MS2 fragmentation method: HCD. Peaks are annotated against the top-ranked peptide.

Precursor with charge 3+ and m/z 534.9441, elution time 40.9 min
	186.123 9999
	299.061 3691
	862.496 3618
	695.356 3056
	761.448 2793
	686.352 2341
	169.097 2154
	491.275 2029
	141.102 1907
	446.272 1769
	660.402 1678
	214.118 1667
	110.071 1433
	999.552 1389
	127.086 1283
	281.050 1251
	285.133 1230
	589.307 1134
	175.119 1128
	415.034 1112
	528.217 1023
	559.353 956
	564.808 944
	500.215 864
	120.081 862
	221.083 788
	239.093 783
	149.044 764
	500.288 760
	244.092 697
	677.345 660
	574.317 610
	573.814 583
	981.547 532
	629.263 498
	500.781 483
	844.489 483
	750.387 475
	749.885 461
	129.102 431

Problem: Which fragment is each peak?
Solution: y1 +R = 175.119; y4 +GTL = 446.272; y5 +L = 559.353; y6 +T = 660.402; y7 +T = 761.448; y8 +T = 862.496; y9 +H = 999.552; y10²⁺ +F = 573.814; y13²⁺ +GGE = 695.356; b2 +NV = 214.118; y8-H2O = 844.489; y9-H2O = 981.547; y9-H2O²⁺ = 491.275; y10-H2O²⁺ = 564.808; y13-H2O²⁺ = 686.352; a2 = 186.123; int GGE = 244.092; int FH = 285.133; imm H = 110.071; imm F = 120.081; y10²⁺ 13C = 574.317

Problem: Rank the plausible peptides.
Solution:
1) NVGGEFHTTTLGTLR - 99%